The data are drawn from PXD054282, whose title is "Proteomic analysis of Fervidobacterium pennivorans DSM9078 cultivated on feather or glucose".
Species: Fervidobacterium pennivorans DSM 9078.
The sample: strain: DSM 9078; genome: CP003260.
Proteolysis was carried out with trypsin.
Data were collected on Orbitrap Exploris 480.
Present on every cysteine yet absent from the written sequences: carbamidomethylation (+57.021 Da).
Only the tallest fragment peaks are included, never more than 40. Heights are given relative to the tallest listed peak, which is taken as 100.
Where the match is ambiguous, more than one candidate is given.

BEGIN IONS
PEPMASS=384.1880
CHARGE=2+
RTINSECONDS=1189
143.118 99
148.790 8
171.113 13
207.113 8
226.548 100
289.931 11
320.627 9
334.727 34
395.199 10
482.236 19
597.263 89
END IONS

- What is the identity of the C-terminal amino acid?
  Arginine (R).

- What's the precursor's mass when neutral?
  766.361 Da, calculated as (m/z − 1.00728) × 2.

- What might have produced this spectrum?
  GIDSYGR
Est. probability: 0.99
Competing matches: -

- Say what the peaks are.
  143.118 → a(2)
597.263 → y(5)
482.236 → y(4)
171.113 → b(2)
395.199 → y(3)

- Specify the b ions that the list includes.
  b2.

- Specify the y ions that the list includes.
  y3, y4 and y5.

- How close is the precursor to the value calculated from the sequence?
  Calculated m/z: 384.1878; error: +0.6 ppm.